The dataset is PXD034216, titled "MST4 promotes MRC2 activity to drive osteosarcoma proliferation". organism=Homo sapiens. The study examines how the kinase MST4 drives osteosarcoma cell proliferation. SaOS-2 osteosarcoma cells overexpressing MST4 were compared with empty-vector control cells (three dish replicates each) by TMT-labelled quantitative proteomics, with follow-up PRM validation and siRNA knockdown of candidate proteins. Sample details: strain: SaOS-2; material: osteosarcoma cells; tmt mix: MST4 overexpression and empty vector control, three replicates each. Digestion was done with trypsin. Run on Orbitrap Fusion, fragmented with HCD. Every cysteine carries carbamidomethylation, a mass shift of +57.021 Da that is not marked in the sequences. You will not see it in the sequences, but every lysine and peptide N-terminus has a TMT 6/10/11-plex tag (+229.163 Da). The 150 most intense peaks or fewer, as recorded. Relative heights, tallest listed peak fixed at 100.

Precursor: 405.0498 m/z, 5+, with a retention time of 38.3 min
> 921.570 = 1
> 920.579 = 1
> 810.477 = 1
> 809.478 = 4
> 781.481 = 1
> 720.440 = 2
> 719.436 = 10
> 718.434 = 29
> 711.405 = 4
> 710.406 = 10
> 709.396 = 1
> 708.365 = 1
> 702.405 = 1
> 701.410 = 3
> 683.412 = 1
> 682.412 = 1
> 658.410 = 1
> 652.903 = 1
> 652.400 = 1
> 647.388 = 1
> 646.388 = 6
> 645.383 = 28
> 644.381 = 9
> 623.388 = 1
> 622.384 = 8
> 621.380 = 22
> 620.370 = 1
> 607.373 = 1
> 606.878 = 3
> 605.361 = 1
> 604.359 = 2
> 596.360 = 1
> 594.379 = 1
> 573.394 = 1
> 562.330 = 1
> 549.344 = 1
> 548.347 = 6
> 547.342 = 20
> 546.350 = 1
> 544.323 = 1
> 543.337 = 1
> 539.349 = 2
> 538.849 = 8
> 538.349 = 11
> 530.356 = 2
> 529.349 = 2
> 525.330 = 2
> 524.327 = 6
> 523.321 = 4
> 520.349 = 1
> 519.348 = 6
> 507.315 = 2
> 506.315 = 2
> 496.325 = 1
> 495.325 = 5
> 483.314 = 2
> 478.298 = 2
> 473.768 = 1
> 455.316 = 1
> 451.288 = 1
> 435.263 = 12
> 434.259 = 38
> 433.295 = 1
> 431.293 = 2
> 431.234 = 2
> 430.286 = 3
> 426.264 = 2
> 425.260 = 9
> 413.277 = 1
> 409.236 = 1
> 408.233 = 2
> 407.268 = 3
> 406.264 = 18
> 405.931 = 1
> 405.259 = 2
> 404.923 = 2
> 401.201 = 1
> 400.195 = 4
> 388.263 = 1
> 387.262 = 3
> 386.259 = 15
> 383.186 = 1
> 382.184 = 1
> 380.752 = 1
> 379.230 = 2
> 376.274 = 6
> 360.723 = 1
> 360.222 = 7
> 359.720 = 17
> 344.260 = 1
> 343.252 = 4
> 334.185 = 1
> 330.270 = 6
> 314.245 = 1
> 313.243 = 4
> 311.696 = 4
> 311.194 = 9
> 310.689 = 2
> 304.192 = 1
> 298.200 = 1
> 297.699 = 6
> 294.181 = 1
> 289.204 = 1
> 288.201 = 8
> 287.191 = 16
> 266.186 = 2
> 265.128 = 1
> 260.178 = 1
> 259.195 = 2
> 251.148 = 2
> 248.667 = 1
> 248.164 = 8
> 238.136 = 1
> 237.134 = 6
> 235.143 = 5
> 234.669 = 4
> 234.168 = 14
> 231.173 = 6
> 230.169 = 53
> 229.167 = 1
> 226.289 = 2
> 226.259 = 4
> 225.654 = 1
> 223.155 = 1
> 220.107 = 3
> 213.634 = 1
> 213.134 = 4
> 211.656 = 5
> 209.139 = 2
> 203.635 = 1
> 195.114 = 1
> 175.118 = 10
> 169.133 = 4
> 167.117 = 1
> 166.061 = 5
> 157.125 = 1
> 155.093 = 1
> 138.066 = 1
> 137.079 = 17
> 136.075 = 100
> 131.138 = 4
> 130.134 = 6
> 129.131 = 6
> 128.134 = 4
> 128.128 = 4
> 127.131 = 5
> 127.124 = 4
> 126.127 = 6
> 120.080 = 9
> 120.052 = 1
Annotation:
- imm F, 120.08
- tag reporter, 126.13
- tag reporter, 127.12
- tag reporter, 127.13
- tag reporter, 128.13
- tag reporter, 128.13
- tag reporter, 129.13
- tag reporter, 130.13
- tag reporter, 131.14
- imm Y, 136.08
- imm Y 13C, 137.08
- PP-CO internal, 167.12
- y1, 175.12
- PP internal, 195.11
- VH-CO internal, 209.14
- y3++, 213.13
- y3++ 13C, 213.63
- HI-CO internal, 223.16
- tag ion, 230.17
- tag ion 13C, 231.17
- VH internal, 237.13
- VH internal 13C, 238.14
- HI internal, 251.15
- a1, 259.20
- b1, 287.19
- y2, 288.20
- y2 13C, 289.20
- PPV internal, 294.18
- y5++, 311.19
- y5++ 13C, 311.70
- PVH internal, 334.19
- y6++, 359.72
- y6++ 13C, 360.22
- y6++ 13C2, 360.72
- YVH internal, 400.20
- YVH internal 13C, 401.20
- y3-NH3, 408.23
- y3-NH3 13C, 409.24
- y3, 425.26
- y3 13C, 426.26
- b2, 434.26
- b2 13C, 435.26
- KP internal, 455.32
- b6++, 473.77
- HK internal, 495.33
- HK internal 13C, 496.33
- y4-H2O, 506.32
- a3, 519.35
- a3 13C, 520.35
- y4, 524.33
- y4 13C, 525.33
- y7++, 538.35
- y7++ 13C, 538.85
- y7++ 13C2, 539.35
- PPVHI internal, 544.32
- b3, 547.34
- b3 13C, 548.35
- y5-NH3, 604.36
- y5-NH3 13C, 605.36
- y8++, 606.88
- y5, 621.38
- y5 13C, 622.38
- y5 13C2, 623.39
- b7++, 652.40
- b7++ 13C, 652.90
- a4, 682.41
- a4 13C, 683.41
- y6-NH3, 701.41
- b4, 710.41
- b4 13C, 711.41
- y6, 718.43
- y6 13C, 719.44
- y6 13C2, 720.44
- a5, 781.48
- b5, 809.48
- b5 13C, 810.48
Match: GFIYVHKPPVHIR - 99%
Modifications: only the fixed ones; Monoisotopic mass: 2020.2140 Da; Precursor mass error: -0.7 ppm; Backbone bonds with an ion: 12 of 12; From protein: FACT complex subunit SSRP1 (SSRP1, Q08945); Residues: 358-370; Taxon: Homo sapiens; Neutral mass: 2020.213 Da